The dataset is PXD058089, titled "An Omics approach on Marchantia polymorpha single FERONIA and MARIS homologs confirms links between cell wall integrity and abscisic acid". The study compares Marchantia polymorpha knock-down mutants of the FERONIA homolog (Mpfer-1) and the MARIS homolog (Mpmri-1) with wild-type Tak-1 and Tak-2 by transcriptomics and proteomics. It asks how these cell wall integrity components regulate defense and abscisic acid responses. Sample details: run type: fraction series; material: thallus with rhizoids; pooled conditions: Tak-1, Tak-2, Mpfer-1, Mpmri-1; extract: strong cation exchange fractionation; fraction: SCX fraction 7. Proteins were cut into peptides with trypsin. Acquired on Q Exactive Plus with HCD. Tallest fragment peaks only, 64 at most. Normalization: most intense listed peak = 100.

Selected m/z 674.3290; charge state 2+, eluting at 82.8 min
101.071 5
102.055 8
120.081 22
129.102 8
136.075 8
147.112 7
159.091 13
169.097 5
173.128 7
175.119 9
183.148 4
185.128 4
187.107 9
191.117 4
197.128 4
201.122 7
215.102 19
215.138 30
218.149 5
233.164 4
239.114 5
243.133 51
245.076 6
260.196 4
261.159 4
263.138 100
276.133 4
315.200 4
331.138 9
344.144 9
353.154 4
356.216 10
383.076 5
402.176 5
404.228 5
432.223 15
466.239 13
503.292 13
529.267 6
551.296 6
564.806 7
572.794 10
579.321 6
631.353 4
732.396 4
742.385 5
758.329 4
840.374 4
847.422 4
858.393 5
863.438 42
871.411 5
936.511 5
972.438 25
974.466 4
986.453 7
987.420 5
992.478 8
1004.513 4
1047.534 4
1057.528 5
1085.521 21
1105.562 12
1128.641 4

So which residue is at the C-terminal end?
Phenylalanine (F).

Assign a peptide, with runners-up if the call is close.
VDEYITHNLPF
Chance of being right: 90%

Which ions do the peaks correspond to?
y2 at 263.138; b8 at 972.438; Imm-F at 120.081; b9 at 1085.521; b2 at 215.102; int ITHN at 466.239; a2 at 187.107; b3 at 344.144; Imm-E at 102.055; Imm-Y at 136.075; a9 at 1057.528; b7 at 858.393; int THN at 353.154; y8 at 1004.513

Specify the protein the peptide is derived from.
S-(hydroxymethyl)glutathione dehydrogenase (AXG93_4368s1370, A0A176VY34), residues 353 to 363; number of other genes with the same peptide: 1.

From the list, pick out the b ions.
b2, b3, b7, b8 and b9.

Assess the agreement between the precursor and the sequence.
The calculated value is m/z 674.3326, and the resulting error is -5.4 ppm.

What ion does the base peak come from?
Ion y2 is the peak at m/z 263.138: the last 2 residues (PF), charge 1+.